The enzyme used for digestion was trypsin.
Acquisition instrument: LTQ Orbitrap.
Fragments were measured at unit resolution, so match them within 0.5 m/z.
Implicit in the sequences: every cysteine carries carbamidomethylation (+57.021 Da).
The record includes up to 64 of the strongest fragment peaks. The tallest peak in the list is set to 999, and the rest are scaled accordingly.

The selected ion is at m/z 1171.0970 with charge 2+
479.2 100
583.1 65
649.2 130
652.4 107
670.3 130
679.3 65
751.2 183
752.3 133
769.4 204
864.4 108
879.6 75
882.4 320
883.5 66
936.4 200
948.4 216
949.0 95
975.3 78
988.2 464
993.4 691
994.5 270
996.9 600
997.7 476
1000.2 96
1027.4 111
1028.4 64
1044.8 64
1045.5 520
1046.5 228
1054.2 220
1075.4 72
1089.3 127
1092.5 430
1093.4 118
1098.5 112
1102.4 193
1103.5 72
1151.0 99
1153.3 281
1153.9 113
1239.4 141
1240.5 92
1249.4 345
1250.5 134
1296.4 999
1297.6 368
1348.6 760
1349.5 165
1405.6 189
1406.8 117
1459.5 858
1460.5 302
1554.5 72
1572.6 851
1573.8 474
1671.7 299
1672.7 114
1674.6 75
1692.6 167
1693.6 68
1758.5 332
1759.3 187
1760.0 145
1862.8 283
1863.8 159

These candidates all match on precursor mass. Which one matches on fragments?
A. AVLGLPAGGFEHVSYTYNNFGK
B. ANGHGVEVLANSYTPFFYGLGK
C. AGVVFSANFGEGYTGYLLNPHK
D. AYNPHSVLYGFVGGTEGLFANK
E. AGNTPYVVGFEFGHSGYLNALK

Answer D: AYNPHSVLYGFVGGTEGLFANK. The number of matched b and y ions is 5 for A, 2 for B, 1 for C, 27 for D and 2 for E.

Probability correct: 99%
Peak identities: [(479.2, "y4"), (583.1, "b5"), (649.2, "y6"), (670.3, "b6"), (751.2, "b7-H2O"), (769.4, "b7"), (864.4, "b8-H2O"), (879.6, "y8"), (882.4, "b8"), (883.5, "b8 isotope"), (936.4, "y9"), (948.4, "y18++"), (975.3, "y10-H2O"), (993.4, "y10"), (994.5, "y10 isotope"), (996.9, "y19++"), (1027.4, "b9-H2O"), (1044.8, "y20-H2O++"), (1045.5, "b9"), (1046.5, "b9 isotope"), (1054.2, "y20++"), (1075.4, "y11-NH3"), (1092.5, "y11"), (1093.4, "y11 isotope"), (1102.4, "b10"), (1103.5, "b10 isotope"), (1239.4, "y12"), (1240.5, "y12 isotope"), (1249.4, "b11"), (1250.5, "b11 isotope"), (1296.4, "y13"), (1297.6, "y13 isotope"), (1348.6, "b12"), (1349.5, "b12 isotope"), (1405.6, "b13"), (1459.5, "y14"), (1460.5, "y14 isotope"), (1554.5, "y15-H2O"), (1572.6, "y15"), (1573.8, "y15 isotope"), (1671.7, "y16"), (1672.7, "y16 isotope"), (1674.6, "b16-H2O"), (1692.6, "b16"), (1693.6, "b16 isotope"), (1758.5, "y17"), (1759.3, "y17 isotope"), (1862.8, "b18"), (1863.8, "b18 isotope")]